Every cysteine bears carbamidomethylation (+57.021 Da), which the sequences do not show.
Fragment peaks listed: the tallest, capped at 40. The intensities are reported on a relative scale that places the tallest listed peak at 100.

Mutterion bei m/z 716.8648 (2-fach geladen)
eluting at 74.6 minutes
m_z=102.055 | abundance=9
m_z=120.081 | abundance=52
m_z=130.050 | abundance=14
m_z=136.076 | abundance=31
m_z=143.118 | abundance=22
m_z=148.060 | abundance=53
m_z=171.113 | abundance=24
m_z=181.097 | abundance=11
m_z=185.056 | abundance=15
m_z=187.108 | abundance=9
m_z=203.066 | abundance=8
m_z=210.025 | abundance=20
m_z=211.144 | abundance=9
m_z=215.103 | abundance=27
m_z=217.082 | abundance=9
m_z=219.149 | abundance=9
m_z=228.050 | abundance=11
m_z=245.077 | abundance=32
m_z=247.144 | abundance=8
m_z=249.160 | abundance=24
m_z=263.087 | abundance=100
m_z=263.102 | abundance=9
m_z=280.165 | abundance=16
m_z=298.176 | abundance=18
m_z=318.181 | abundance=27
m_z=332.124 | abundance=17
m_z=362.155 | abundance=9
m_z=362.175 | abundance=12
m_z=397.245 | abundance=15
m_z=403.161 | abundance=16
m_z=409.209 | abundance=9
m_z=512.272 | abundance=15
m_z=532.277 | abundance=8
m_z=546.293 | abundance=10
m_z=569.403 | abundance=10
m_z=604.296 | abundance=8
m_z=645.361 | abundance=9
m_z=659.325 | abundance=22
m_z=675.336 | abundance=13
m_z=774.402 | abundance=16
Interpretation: AVFVDLEPTVVDE [99%]
Molecular formula: C65H101N13O23
Calculated mass: 1431.7133 Da
Bonds covered: 8 of 12
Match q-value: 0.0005
Measured neutral mass: 1431.715 Da
Peptide ends: one end was not made by the enzyme
Peak assignments: [(102.055, "imm E"), (120.081, "imm F"), (130.050, "y1-H2O"), (143.118, "a2"), (148.060, "y1"), (171.113, "b2"), (187.108, "VD-CO internal"), (215.103, "VD internal"), (219.149, "VF-CO internal"), (245.077, "y2-H2O"), (247.144, "VF internal"), (263.087, "y2"), (280.165, "PTV-H2O internal"), (298.176, "PTV internal"), (318.181, "b3"), (362.155, "y3"), (397.245, "PTVV internal"), (512.272, "PTVVD internal"), (532.277, "b5"), (645.361, "b6"), (659.325, "y6"), (774.402, "b7")]

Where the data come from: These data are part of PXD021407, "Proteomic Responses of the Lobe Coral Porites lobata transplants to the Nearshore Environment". The sample analysed here came from Porites lobata. Coral host S9 fraction in 6 M urea, centrifuged to remove zooxanthellae; reduced, alkylated, trypsin-digested; nanoLC C18 (5-35% acetonitrile, 90 min) on Q Exactive, top-20 DDA, triplicate injections, QC every 5th injection. The sample: material: coral fragment; extract: host S9 post-mitochondrial protein fraction, tryptic digest. Protease: trypsin. The spectra come from Q Exactive, and fragmentation was by HCD.